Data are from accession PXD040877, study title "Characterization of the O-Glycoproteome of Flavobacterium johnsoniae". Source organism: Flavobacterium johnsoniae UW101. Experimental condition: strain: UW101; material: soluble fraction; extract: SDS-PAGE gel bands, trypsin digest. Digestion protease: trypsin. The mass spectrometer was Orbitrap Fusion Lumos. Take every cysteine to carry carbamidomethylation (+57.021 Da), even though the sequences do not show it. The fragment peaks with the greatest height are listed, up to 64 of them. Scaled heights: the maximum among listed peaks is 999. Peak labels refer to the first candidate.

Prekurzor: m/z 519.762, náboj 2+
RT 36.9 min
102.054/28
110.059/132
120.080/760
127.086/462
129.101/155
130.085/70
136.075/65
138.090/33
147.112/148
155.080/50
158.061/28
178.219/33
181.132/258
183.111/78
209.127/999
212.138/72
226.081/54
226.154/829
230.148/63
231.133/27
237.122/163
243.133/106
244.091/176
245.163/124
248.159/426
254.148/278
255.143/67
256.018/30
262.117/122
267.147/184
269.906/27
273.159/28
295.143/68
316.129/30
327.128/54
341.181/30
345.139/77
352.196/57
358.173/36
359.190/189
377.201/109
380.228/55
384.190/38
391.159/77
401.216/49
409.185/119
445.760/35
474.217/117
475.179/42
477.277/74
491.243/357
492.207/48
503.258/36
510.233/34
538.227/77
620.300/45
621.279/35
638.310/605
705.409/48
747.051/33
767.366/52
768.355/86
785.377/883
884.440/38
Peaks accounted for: {"y1 +K": 147.112, "y2 +T": 248.159, "y3 +E": 377.201, "y4 +N": 491.243, "y5 +F": 638.310, "y6 +F": 785.377, "y7 +V": 884.440, "b1 +[Delta:H(2)C(2)]-Q": 155.080, "b2 +V": 254.148, "b3 +F": 401.216, "y1-18": 129.101, "y1-17": 130.085, "y2-18": 230.148, "y2-17": 231.133, "y3-18": 359.190, "y4-17": 474.217, "y5-18": 620.300, "y5-17": 621.279, "y6-18": 767.366, "y6-17": 768.355, "b2-17": 237.122, "b3-17": 384.190, "a1": 127.086, "a2": 226.154, "int(NE-18)": 226.081, "int(NE)": 244.091, "int(FN)": 262.117, "int(FF-28)": 267.147, "int(FF)": 295.143, "int(NET-18)": 327.128, "int(NET)": 345.139, "int(FNE)": 391.159, "int(FFN)": 409.185, "int(FNET)": 492.207, "int(FFNE)": 538.227, "imm. E": 102.054, "imm. F": 120.080}
Candidate sequences:
1) [Delta:H(2)C(2)]-QVFFNETK (0.90)
Calculated monoisotopic mass: 1037.5182 Da; Protein: Acyl-CoA dehydrogenase domain protein (Fjoh_4756, A5FAM0); Species: Flavobacterium johnsoniae; Precursor neutral mass: 1037.509 Da